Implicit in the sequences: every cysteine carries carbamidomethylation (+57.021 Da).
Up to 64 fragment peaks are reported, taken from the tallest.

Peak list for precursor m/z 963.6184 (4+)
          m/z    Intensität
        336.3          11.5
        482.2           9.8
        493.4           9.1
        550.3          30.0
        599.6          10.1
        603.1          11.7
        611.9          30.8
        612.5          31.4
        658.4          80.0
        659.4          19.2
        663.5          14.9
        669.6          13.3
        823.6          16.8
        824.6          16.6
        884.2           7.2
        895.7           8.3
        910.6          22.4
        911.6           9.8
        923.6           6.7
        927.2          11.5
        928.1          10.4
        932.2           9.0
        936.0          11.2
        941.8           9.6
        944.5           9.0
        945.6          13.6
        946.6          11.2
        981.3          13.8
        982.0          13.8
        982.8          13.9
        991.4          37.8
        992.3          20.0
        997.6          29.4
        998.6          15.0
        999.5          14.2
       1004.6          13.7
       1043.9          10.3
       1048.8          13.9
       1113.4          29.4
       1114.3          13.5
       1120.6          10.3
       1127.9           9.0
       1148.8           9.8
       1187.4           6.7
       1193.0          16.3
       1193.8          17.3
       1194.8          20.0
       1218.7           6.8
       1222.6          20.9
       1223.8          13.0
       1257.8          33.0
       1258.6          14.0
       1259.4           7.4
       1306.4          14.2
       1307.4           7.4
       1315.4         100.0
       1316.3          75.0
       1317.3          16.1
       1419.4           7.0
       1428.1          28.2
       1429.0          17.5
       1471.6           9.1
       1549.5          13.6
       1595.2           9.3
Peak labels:
493.4  y4
550.3  y5
611.9  y11^2
663.5  y6
669.6  y12^2
823.6  y7
910.6  y8
911.6  y8 isotope
936.0  y16^2
982.8  b18-H2O^2
991.4  b18^2
997.6  y9
998.6  y9 isotope
1193.8  b21^2
1257.8  b22^2
1315.4  b23^2
1419.4  b25-H2O^2
1428.1  b25^2
1471.6  b26^2
1595.2  b28^2
Peptide: DCDGGYR[Deamidated]PSPLGDSCEDVDECEDPQSSCLGGECK
Confidence: fair, 70%
Measured neutral mass: 3850.444 Da

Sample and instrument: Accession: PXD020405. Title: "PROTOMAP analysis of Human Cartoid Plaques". Organism of origin: Homo sapiens. The sample: material: carotid atherosclerotic plaque tissue; clinical group: carotid atherosclerosis; method: SDS-PAGE in-gel tryptic digest, label-free LC-MS/MS; fraction: gel band 2. The enzyme used for digestion was trypsin. Fragmentation was carried out by CID. Fragment masses are of low resolution, good to about 0.5 m/z.